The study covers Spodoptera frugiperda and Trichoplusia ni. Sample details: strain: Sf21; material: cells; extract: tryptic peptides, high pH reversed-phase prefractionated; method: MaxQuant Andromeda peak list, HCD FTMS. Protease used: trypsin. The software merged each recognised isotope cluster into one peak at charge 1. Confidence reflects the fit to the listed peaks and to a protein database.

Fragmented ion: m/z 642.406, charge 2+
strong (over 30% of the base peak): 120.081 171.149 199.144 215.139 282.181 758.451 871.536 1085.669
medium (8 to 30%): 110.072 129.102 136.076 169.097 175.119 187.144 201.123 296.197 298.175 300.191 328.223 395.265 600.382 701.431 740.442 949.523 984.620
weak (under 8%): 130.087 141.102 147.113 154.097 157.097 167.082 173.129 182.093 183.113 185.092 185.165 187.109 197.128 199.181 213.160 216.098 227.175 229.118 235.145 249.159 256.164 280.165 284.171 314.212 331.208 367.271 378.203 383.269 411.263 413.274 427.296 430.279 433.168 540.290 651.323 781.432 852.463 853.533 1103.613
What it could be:
1) VVTLLGTGLVGVR [confident, 99%]
Elemental formula: C58H106N16O16 | Theoretical neutral mass: 1282.7973 Da | Matched intensity: 70% | Bonds covered: 9 of 12 | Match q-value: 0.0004 | Neutral mass: 1282.797 Da | Residues the ladder does not order: G8-L9, G11-V12
Assigned peaks: internal-VG-CO (129.102) | internal-VG (157.097) | a2 (171.149) | internal-VT-CO (173.129) | y1 (175.119) | internal-VT-H2O (183.113) | internal-LV-CO (185.165) | internal-TL-CO (187.144) | internal-TL-H2O (197.128) | b2 (199.144) | internal-LL-CO (199.181) | internal-VT (201.123) | internal-LV (213.160) | internal-TL (215.139) | internal-GTG (216.098) | internal-LL (227.175) | internal-VGV (256.164) | b3-H2O (282.181) | b3 (300.191) | internal-TLL (328.223) | y3 (331.208) | b4-H2O (395.265) | b4 (413.274) | y4 (430.279) | y6 (600.382) | y7 (701.431) | y8-H2O (740.442) | y8 (758.451) | y9-H2O (853.533) | y9 (871.536) | y10 (984.620) | y11 (1085.669)